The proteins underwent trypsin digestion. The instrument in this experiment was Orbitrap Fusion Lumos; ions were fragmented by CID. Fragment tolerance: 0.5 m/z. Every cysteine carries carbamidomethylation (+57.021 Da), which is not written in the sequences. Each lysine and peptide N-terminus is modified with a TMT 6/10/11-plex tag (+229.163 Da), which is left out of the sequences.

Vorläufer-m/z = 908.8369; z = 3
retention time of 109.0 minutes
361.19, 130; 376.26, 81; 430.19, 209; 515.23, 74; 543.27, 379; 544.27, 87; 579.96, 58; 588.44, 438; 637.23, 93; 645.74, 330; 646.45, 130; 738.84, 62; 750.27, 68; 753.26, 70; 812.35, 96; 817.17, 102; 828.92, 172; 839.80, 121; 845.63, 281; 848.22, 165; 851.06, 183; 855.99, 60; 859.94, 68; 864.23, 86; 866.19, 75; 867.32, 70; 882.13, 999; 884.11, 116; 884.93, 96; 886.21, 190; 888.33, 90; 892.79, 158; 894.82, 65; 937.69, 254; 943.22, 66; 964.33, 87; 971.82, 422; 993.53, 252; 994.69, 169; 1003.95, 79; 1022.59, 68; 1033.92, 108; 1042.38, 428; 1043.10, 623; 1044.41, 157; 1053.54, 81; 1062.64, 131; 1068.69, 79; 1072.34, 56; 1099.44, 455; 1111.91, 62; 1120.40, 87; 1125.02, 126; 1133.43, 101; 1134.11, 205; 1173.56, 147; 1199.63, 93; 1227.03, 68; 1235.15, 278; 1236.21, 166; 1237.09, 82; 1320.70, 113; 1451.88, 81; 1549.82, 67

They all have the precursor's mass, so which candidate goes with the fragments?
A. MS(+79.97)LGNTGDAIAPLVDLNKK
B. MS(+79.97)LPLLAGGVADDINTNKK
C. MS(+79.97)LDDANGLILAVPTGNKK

Answer: B

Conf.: 99%
Fragment assignments: 361.19 b1, 376.26 y1, 430.19 b2-H3PO4, 543.27 b3-H3PO4, 544.27 b3-H3PO4 isotope, 588.44 y6++, 645.74 y7++, 738.84 y9++, 753.26 b5-H3PO4, 817.17 y11++, 839.80 b15-H3PO4++, 845.63 y12++, 937.69 y14++ or b7-H3PO4, 964.33 b6, 1043.10 y16++, 1062.64 y5, 1099.44 y17++, 1451.88 b13-H3PO4, 1549.82 b13